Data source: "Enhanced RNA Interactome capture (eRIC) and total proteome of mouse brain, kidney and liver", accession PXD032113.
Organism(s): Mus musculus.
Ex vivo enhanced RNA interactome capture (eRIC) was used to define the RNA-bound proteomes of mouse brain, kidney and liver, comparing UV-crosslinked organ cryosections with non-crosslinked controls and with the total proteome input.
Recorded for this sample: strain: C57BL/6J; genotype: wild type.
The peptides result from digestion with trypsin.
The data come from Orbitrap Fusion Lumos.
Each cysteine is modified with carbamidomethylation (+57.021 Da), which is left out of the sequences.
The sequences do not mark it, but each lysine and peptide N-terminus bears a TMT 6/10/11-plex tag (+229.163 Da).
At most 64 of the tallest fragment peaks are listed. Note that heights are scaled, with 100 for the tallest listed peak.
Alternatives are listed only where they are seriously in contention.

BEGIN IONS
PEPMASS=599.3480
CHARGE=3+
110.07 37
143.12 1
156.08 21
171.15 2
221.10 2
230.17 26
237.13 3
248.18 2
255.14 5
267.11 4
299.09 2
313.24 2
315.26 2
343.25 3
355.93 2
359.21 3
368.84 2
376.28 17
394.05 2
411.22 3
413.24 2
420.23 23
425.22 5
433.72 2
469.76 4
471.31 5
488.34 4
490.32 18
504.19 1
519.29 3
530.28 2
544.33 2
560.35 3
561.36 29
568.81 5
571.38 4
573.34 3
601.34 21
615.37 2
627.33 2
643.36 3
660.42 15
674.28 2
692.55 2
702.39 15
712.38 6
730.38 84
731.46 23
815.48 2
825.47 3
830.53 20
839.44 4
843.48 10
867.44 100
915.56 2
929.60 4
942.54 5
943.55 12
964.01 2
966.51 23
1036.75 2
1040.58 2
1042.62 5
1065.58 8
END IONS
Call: ELEEHVVAVANK (99%)
Chemical formula: C74[13C]8H136N18[15N]2O24; Calculated monoisotopic mass: 1795.0245 Da; Precursor mass error: -1.3 ppm; Source protein: Trafficking protein particle complex 8 (Trappc8, A0A286YCX6); Position in protein: 712-723; Protein's organism: Mus musculus; Measured neutral mass: 1795.022 Da
Peak labels: 376.28 = y1, 490.32 = y2, 561.36 = y3, 660.42 = y4, 731.46 = y5, 830.53 = y6, 929.60 = y7, 359.21 = b1, 601.34 = b3, 730.38 = b4, 867.44 = b5, 966.51 = b6, 1065.58 = b7, 568.81 = b8^2+, 544.33 = y3-NH3, 425.22 = b5-H2O^2+, 573.34 = a3, 702.39 = a4, 839.44 = a5, 237.13 = HV internal, 267.11 = EH internal, 110.07 = immonium H, 230.17 = whole tag